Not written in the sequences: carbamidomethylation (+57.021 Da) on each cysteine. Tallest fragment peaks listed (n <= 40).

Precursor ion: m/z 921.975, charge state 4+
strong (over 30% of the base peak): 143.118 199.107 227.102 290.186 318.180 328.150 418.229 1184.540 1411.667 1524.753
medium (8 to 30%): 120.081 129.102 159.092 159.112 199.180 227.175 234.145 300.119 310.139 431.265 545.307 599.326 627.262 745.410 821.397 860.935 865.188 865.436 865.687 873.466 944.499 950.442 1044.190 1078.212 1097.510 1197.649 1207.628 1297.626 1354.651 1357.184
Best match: LLPETPSDPFAIWQ(deam)ITDRDYKPQVGVIADPSSK, 0.45
Neutral mass: 3683.871 Da
Fragment annotation: 120.081 F immonium | 129.102 y1-H2O+ | 159.092 W immonium | 199.180 a2+ | 227.175 b2+ | 234.145 y2+ | 300.119 int(PSD) | 310.139 int(PET-H2O) | 328.150 int(PET) | 418.229 y4+ | 599.326 y12++ | 627.262 int(PETPSD) | 865.436 y31++++ | 865.687 y31++++ isotope | 873.466 y9+ | 1078.212 y29+++ | 1197.649 y12+ | 1357.184 b23++

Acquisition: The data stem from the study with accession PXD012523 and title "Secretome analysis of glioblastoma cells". Sample source (organism): Homo sapiens. Conditions of this sample: strain: LN308 glioblastoma cell line; material: conditioned medium (secretome); medium: serum-free DMEM; extract: ethanol-precipitated proteins, tryptic digest. Protein digestion was performed with trypsin. Fragmentation was carried out by HCD, with Q Exactive as the instrument.